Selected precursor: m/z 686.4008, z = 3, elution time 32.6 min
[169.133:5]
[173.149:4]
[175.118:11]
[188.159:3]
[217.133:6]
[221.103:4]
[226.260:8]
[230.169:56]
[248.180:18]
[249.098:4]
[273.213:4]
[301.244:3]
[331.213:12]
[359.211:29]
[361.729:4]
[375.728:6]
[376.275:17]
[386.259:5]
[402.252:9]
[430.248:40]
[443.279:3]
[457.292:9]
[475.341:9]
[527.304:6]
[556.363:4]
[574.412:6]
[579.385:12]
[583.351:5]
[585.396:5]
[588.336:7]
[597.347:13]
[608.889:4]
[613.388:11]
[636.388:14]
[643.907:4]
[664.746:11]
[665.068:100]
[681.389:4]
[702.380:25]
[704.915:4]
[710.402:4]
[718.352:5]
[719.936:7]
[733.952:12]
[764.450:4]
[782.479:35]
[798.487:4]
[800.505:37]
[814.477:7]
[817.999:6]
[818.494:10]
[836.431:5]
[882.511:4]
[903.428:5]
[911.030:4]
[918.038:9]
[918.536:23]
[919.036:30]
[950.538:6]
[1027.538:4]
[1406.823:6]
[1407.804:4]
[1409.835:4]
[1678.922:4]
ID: (+229.16)-EAPPM(+15.99)EK(+229.16)PEVVK(+229.16)
Conf.: confident, 99%
Elemental formula: C84[13C]12H160N17[15N]3O26S
Error: -2.0 ppm
Share of listed intensity explained: 52%
Bond coverage: 9 of 11
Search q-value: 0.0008
From protein: Small ribosomal subunit protein uS19 (RPS15, P62841)
Protein's organism: Homo sapiens
Precursor neutral mass: 2056.181 Da
Labelled peaks:
| m/z | ion |
|---|---|
| 230.169 | whole tag |
| 331.213 | a1 |
| 359.211 | b1 |
| 376.275 | y1 |
| 402.252 | a2 |
| 430.248 | b2 |
| 475.341 | y2 |
| 527.304 | b3 |
| 574.412 | y3 |
| 579.385 | y6++ |
| 643.907 | y7++ |
| 665.068 | parent-CH4SO+++ |
| 782.479 | y10-CH4SO++ |
| 800.505 | y5 |
| 814.477 | y10++ |
| 836.431 | b6-CH4SO |

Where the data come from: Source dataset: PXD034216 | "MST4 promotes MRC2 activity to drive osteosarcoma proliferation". Sample organism: Homo sapiens. Sample conditions: strain: SaOS-2; material: osteosarcoma cells; tmt mix: MST4 overexpression and empty vector control, three replicates each. The protease used was trypsin. Recorded with HCD fragmentation (instrument: Orbitrap Fusion).